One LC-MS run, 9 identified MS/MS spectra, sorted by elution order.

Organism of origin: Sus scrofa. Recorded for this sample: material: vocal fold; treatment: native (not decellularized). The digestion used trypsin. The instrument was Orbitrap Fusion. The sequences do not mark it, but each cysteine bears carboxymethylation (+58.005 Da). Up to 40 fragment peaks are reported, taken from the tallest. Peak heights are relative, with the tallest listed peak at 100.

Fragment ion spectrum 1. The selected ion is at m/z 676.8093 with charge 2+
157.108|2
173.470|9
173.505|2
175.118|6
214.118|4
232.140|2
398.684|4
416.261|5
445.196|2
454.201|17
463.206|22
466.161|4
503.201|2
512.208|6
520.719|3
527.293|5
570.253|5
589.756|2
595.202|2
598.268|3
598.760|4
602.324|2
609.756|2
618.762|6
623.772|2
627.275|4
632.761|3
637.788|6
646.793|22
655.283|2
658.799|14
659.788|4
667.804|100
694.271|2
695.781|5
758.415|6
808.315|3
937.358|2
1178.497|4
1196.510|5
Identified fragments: y1 175.118 | y2 232.140 | y10 1196.510 | y10^2 598.760 | b10 1178.497 | b10^2 589.756 | y1-H2O 157.108 | precursor-H2O^2 667.804
Suggested sequence: RPCERSNGYGR
Reliability: 0.90
Calculated mass: 1351.6051 Da
Intensity explained: 41%

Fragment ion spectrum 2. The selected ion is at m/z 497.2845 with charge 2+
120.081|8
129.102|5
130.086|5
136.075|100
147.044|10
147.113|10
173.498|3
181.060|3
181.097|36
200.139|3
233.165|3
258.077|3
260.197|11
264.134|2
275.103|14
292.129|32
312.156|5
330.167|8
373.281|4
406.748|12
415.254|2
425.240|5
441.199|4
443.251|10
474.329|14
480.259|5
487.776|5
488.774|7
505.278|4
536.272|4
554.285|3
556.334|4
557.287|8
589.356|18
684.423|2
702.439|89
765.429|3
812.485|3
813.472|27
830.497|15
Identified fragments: y1 147.113 | y2 260.197 | y3 373.281 | y4 474.329 | y5 589.356 | y6 702.439 | y7 830.497 | b2 292.129 | y1-H2O 129.102 | y1-NH3 130.086 | y6-H2O 684.423 | y7-H2O 812.485 | y7-NH3 813.472 | y7-H2O^2 406.748 | b2-NH3 275.103 | a2 264.134 | precursor-NH3^2 488.774 | int LDT-H2O 312.156 | int LDT 330.167 | int LDTL 443.251 | immonium Y 136.075
Suggested sequence: YQLDTLLK
Reliability: 0.99
Calculated mass: 992.5542 Da
Intensity explained: 77%

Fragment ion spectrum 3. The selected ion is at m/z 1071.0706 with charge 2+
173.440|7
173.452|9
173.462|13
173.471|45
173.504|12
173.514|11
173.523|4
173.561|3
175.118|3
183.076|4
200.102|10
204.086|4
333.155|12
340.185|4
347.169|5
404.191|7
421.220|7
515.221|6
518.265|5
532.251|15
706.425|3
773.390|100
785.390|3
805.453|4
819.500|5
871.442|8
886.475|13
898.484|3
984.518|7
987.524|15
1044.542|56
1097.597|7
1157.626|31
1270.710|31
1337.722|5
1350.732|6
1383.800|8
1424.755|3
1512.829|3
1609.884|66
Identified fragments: y1 175.118 | y5 518.265 | y8 773.390 | y9 886.475 | y10 987.524 | y11 1044.542 | y12 1157.626 | y13 1270.710 | y14 1383.800 | y15 1512.829 | y16 1609.884 | y16^2 805.453 | b2 200.102 | b3 347.169 | b4 404.191 | b5 532.251 | b8 871.442 | b9 984.518 | b10 1097.597 | b2-NH3 183.076 | b5-NH3 515.221 | b13-H2O 1350.732 | int QFG 333.155 | int PEI 340.185
Suggested sequence: AQFGQPEILLGTIPGTGGTQR
Reliability: 0.99
Calculated mass: 2140.1277 Da
Intensity explained: 75%

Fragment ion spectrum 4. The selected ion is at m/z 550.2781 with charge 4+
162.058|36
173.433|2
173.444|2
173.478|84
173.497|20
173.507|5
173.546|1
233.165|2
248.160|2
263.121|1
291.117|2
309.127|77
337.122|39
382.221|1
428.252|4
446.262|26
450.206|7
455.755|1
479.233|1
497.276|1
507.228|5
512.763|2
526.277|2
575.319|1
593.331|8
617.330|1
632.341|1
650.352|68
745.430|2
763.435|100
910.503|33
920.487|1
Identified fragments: y5 650.352 | y6 763.435 | y6^2 382.221 | y7 910.503 | y7^2 455.755 | y9^2 593.331 | y5-H2O 632.341 | y6-H2O 745.430
Suggested sequence: [+42.0106]-MAETYDFLFKFLFIENK
Reliability: 0.90
Calculated mass: 2197.0806 Da
Intensity explained: 40%

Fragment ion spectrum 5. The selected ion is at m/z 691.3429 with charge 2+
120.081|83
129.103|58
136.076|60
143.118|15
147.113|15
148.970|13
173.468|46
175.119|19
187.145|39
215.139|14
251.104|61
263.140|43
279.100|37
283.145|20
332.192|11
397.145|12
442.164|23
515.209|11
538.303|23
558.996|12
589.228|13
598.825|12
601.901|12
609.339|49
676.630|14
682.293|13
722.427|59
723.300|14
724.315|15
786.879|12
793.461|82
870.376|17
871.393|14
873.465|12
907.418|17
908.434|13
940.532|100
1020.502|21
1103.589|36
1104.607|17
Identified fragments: y1 175.119 | y4 538.303 | y5 609.339 | y6 722.427 | y7 793.461 | y8 940.532 | y9 1103.589 | b2 279.100 | b3 442.164 | b4 589.228 | a2 251.104 | immonium F 120.081 | immonium Y 136.076
Suggested sequence: DYYFALAYTVR
Reliability: 0.99
Calculated mass: 1380.6714 Da
Intensity explained: 56%

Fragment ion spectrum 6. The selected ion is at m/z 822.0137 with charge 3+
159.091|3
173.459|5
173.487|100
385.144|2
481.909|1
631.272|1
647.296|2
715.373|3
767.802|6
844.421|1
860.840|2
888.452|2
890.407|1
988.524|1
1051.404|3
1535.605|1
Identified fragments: y5 647.296 | y8 1051.404 | y13^2 767.802 | y14^2 860.840 | b5 631.272 | immonium W 159.091
Suggested sequence: DTWVELWPDGDVCQDEENQK
Reliability: 0.90
Calculated mass: 2463.0172 Da
Intensity explained: 12%

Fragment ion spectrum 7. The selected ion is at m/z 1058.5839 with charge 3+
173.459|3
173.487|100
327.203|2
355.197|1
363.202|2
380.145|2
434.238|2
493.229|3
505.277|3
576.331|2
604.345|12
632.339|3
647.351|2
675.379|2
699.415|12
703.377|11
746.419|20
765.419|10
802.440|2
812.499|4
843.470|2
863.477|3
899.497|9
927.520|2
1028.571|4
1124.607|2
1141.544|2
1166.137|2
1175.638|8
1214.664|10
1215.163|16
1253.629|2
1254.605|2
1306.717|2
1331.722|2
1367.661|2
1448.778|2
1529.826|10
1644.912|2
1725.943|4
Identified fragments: y6 699.415 | y7 812.499 | y8 927.520 | y9 1028.571 | y10 1175.638 | y12 1331.722 | y14 1529.826 | y14^2 765.419 | y16 1725.943 | y16^2 863.477 | y23^2 1166.137 | y24^2 1214.664 | b5 434.238 | b6 505.277 | b8 647.351 | b9 746.419 | b10 843.470 | b13 1124.607 | b17 1448.778 | b19 1644.912 | int VPTG 355.197 | int APPP 363.202 | y24^2 iso1 1215.163
Suggested sequence: AAPPPAAAVPPPSPGVAPVPTGVFTDIPISNIR
Reliability: 0.90
Calculated mass: 3172.7285 Da
Intensity explained: 44%

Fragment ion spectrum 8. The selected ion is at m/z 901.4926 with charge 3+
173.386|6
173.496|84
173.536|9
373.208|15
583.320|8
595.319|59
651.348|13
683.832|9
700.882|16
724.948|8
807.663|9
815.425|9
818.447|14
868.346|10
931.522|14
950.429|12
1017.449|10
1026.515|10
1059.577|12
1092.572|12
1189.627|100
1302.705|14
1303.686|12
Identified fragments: y9 1092.572 | y10 1189.627 | y10^2 595.319 | y11 1302.705 | b7 818.447 | b8 931.522 | b9 1059.577 | b11^2 651.348 | b12^2 700.882
Suggested sequence: KDQVAYLIQQNVIPPFCNLLTVK
Reliability: 0.90
Calculated mass: 2701.4513 Da
Intensity explained: 55%

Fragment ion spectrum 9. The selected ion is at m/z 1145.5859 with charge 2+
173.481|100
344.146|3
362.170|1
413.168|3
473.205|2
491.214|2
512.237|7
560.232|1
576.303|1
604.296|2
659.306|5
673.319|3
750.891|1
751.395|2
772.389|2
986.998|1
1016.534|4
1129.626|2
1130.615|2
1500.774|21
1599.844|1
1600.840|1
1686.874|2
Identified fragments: y10 1016.534 | y11 1129.626 | y14 1500.774 | y14^2 750.891 | y15 1599.844 | y16 1686.874 | b3 344.146 | b4 491.214 | b5 604.296 | b4-H2O 473.205 | b6-H2O 673.319 | b7-H2O 772.389 | a5 576.303 | int DVF 362.170 | y14^2 iso1 751.395 | y15 iso1 1600.840
Suggested sequence: EDVFLSVPCILGQNGISDVVK
Reliability: 0.90
Calculated mass: 2289.1562 Da
Intensity explained: 29%